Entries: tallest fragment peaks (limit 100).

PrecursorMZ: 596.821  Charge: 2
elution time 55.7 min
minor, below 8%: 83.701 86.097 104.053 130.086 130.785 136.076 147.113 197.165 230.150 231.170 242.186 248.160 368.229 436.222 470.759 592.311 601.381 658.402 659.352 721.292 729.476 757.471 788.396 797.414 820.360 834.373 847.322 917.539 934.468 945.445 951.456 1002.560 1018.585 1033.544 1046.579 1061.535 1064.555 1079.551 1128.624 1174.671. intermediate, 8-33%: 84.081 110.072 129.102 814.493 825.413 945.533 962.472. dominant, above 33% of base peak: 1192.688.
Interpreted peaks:
231.170  y2 +VL
368.229  y3 +H
659.352  y6 +GAY
788.396  y7 +E
951.456  y8 +Y
242.186  b2 +KI
825.413  b7
962.472  b8 +H
1061.535  b9 +V
945.445  b8-NH3
797.414  a7
1033.544  a9
84.081  imm(K-NH3)
86.097  imm(L/I)
110.072  imm(H)
136.076  imm(Y)
Interpretation: KIYEGAYHVL
Reliability: high
Modifications: none | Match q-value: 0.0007 | Taxon: Homo sapiens | Residues whose order the peaks leave open: K1-I2, G5-Y7
Probably co-isolated: RVFVVGVGMTK/2 at m/z 596.85, with y1 147.113, y2 248.160, y4 436.222, y6 592.311, b5 601.381, b6 658.402, b7 757.471, b8 814.493, b9 945.533, b10 1046.579

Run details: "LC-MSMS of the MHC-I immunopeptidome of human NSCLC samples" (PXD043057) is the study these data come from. Source species: Homo sapiens. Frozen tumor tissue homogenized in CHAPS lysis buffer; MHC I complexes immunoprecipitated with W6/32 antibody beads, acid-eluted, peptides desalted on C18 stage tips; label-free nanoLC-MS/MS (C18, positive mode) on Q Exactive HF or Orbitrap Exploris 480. Recorded for this sample: material: lung tumor tissue; clinical group: non-small cell lung carcinoma; extract: MHC class I immunoprecipitation (W6/32), eluted peptides. These are peptides measured without any protease digest.